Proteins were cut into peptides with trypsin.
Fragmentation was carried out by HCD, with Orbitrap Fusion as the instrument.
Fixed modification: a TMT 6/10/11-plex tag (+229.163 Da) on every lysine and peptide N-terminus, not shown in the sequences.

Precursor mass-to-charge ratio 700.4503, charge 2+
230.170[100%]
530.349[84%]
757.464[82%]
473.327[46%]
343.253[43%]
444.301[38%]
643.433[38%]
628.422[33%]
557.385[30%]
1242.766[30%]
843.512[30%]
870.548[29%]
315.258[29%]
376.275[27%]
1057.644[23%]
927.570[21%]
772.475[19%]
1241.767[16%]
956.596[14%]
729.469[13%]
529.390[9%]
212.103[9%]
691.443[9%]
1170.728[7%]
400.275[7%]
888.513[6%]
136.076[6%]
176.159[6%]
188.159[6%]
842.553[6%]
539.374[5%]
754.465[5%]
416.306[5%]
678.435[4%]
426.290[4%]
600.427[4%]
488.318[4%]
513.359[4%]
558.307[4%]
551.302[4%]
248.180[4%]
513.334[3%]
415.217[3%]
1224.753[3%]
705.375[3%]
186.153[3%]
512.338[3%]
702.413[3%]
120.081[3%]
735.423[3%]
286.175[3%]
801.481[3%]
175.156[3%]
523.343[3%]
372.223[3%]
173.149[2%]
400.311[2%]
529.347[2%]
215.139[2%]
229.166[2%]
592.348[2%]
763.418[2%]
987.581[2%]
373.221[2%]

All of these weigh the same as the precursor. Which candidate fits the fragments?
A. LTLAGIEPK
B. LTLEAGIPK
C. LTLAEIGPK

Option C. Ion types: b and y; matched: 11 for A, 11 for B and 15 for C.

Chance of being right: 0.99
Fragment assignments: 215.139 -> int. TL, 230.170 -> tag ion, 286.175 -> int. TLA, 315.258 -> a(1), 343.253 -> b(1), 376.275 -> y(1), 415.217 -> int. TLAE, 416.306 -> a(2), 426.290 -> b(2)-H2O, 444.301 -> b(2), 473.327 -> y(2), 512.338 -> y(3)-H2O, 529.390 -> a(3), 530.349 -> y(3), 539.374 -> b(3)-H2O, 557.385 -> b(3), 600.427 -> a(4), 628.422 -> b(4), 643.433 -> y(4), 691.443 -> precursor-H2O++, 729.469 -> a(5), 754.465 -> y(5)-H2O, 757.464 -> b(5), 772.475 -> y(5), 842.553 -> a(6), 843.512 -> y(6), 870.548 -> b(6), 927.570 -> b(7), 956.596 -> y(7), 1057.644 -> y(8)